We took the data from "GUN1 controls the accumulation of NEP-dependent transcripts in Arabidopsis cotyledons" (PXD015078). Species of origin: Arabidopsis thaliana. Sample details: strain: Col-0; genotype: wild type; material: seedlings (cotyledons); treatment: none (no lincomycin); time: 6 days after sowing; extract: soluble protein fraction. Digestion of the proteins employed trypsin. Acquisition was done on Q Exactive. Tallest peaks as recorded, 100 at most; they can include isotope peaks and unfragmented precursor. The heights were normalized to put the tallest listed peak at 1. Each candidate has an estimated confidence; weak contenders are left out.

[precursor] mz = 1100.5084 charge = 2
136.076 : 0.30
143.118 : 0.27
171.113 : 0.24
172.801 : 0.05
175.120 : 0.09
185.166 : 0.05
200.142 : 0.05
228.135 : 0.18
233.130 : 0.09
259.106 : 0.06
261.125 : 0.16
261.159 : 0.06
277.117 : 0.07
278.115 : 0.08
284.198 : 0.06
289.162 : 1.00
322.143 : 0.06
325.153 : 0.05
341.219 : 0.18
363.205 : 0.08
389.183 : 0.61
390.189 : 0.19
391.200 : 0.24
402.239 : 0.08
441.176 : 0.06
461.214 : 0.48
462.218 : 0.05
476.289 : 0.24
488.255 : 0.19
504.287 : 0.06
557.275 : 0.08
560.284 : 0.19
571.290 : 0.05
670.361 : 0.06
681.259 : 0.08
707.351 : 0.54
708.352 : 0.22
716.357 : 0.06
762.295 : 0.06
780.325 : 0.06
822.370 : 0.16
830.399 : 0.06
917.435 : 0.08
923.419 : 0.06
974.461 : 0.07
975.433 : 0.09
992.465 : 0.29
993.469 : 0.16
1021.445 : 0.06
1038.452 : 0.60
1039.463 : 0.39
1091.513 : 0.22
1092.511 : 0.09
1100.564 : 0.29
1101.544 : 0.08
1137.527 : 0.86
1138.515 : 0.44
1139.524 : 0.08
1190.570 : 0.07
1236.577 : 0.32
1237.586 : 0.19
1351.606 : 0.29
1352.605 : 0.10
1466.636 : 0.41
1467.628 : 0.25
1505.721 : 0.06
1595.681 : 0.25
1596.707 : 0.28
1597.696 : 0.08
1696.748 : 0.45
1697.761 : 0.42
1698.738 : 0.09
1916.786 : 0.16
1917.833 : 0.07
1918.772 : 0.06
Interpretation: GILGYTEDDVVS(+27.99)TDFVGDNR
Confidence: fairly high
Close rivals: none close
Molecular formula: C94H142N24O37; Intensity explained: 64%; Cleavages seen: 17 of 19; Neutral mass: 2199.002 Da
Identified fragments:
| m/z | ion |
|---|---|
| 175.120 | y(1) |
| 289.162 | y(2) |
| 461.214 | y(4) |
| 560.284 | y(5) |
| 707.351 | y(6) |
| 822.370 | y(7) |
| 923.419 | y(8) |
| 1038.452 | y(9) |
| 1137.527 | y(10) |
| 1236.577 | y(11) |
| 1351.606 | y(12) |
| 1466.636 | y(13) |
| 1595.681 | y(14) |
| 1696.748 | y(15) |
| 1916.786 | y(17) |
| 171.113 | b(2) |
| 284.198 | b(3) |
| 341.219 | b(4) |
| 504.287 | b(5) |
| 716.357 | b(7)-H2O |
| 143.118 | a(2) |
| 476.289 | a(5) |
| 1091.513 | precursor-H2O 2+ |
| 322.143 | internal GYT |
| 136.076 | immonium Y |
| 462.218 | y(4) isotope |
| 708.352 | y(6) isotope |
| 1039.463 | y(9) isotope |
| 1237.586 | y(11) isotope |
| 1352.605 | y(12) isotope |
| 1467.628 | y(13) isotope |
| 1697.761 | y(15) isotope |